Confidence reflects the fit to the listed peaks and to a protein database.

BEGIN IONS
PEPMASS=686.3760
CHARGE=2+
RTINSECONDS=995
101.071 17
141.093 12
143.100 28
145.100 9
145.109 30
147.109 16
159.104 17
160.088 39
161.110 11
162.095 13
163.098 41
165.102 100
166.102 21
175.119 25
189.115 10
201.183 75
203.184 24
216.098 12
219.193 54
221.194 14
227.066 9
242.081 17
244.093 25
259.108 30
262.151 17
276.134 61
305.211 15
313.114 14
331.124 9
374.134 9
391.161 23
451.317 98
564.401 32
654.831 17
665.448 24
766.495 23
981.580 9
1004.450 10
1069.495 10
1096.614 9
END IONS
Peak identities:
imm(Q): 101.071
b2-17: 259.108
b2: 276.134
intact tag: 305.211
int QDS-18: 313.114
int QDS: 331.124
b3-17: 374.134
b3: 391.161
y1: 451.317
y2: 564.401
y3: 665.448
y4: 766.495
y6: 981.580
y7: 1096.614
Rank 1: FQDSQTTIK(itraq8) (almost certain, 99%)
PTMs: an iTRAQ 8-plex tag on K9
Formula: C53[13C]7H98N15[15N]O20
Monoisotopic mass: 1370.7348 Da
Intensity explained: 36%
Backbone bonds with an ion: 6 of 8
Protein: Lipoprotein (MAE_45790, B0JUF3)
Precursor neutral mass: 1370.737 Da
Stretches of unproven order: F1-Q2, S4-Q5

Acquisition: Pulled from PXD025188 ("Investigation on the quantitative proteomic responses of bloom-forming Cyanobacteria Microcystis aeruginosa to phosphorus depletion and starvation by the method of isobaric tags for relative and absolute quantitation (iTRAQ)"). Sample from Microcystis aeruginosa. Recorded for this sample: strain: FACHB-905; material: cells; medium: BG-11 with varied phosphorus; time: 7 days; mixed conditions: phosphorus 5.4 mg/L (2 replicates), 0.054 mg/L (3 replicates), 0 mg/L (3 replicates); fraction: SCX fraction 5. Proteolysis: trypsin. Instrument: Q Exactive HF (fragmentation by HCD).